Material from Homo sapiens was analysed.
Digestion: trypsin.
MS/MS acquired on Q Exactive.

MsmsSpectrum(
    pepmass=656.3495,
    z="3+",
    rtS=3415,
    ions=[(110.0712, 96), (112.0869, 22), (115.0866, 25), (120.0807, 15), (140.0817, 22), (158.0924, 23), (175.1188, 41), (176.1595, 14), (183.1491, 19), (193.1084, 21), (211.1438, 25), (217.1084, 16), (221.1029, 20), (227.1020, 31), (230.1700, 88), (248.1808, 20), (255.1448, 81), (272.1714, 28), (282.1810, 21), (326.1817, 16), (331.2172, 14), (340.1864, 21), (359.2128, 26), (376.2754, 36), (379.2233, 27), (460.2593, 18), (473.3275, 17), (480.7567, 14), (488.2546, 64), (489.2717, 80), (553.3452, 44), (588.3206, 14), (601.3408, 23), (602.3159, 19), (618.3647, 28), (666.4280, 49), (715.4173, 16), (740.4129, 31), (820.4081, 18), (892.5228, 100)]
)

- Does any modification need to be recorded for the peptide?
  Yes, the following: a TMT 6/10/11-plex tag on the N-terminus and phosphorylation on T6.

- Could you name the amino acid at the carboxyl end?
  R, that is, arginine.

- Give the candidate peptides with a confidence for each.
  1. (+229.16)-EELRHT(+79.97)PELPLAPR - 99%

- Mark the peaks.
  Imm-H	110.0712
Imm-R-NH3	112.0869
y1-NH3	158.0924
y1	175.1188
internal LP-CO	183.1491
internal LP	211.1438
internal PE	227.1020
whole tag	230.1700
y2-NH3	255.1448
y2	272.1714
internal PLA	282.1810
y3-NH3	326.1817
a1	331.2172
internal PEL	340.1864
b1	359.2128
b4²⁺	379.2233
a2	460.2593
b2	488.2546
b6-H3PO4²⁺	489.2717
y5	553.3452
b3	601.3408
b8-H3PO4²⁺	602.3159
y6	666.4280
b4-NH3	740.4129
y8	892.5228

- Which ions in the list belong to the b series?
  b1, b2, b3 and b4.

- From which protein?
  Nuclear receptor corepressor 2 (NCOR2, Q9Y618), residues 1431 to 1444.

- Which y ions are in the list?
  y1, y2, y5, y6 and y8.